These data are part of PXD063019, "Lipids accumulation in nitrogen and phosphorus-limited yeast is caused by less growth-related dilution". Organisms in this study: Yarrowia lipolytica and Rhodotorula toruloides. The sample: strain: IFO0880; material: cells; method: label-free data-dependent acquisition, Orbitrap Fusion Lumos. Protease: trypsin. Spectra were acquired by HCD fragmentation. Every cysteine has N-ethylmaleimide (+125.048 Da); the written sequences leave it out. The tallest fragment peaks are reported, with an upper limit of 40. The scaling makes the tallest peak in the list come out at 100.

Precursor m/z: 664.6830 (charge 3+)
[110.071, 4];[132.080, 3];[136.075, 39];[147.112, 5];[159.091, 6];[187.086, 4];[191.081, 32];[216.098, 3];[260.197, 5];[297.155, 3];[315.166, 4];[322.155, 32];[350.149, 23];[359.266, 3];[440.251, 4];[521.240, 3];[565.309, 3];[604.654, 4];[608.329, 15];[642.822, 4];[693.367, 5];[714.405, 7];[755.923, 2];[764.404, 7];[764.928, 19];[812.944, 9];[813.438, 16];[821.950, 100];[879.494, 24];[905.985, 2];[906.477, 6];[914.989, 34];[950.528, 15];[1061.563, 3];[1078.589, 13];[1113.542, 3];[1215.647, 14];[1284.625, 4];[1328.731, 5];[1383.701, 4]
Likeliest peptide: YWNTVIHQAPFFEVIK
Probability: 0.99
Calculated mass: 1991.0305 Da
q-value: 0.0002
Ion assignments:
* 147.112 = y1 +K
* 260.197 = y2 +I
* 359.266 = y3 +V
* 879.494 = y7
* 440.251 = y7^2+
* 950.528 = y8 +A
* 1078.589 = y9 +Q
* 1215.647 = y10 +H
* 608.329 = y10^2+
* 1328.731 = y11 +I
* 714.405 = y12^2+ +V
* 764.928 = y13^2+ +T
* 821.950 = y14^2+ +N
* 914.989 = y15^2+ +W
* 350.149 = b2 +YW
* 1113.542 = b9
* 1061.563 = y9-17
* 755.923 = y13-18^2+
* 812.944 = y14-18^2+
* 813.438 = y14-17^2+
* 905.985 = y15-18^2+
* 906.477 = y15-17^2+
* 322.155 = a2
* 216.098 = int. NT
* 297.155 = int. QAP
* 315.166 = int. NTV
* 521.240 = int. PFFE
* 110.071 = immonium H
* 136.075 = immonium Y
* 159.091 = immonium W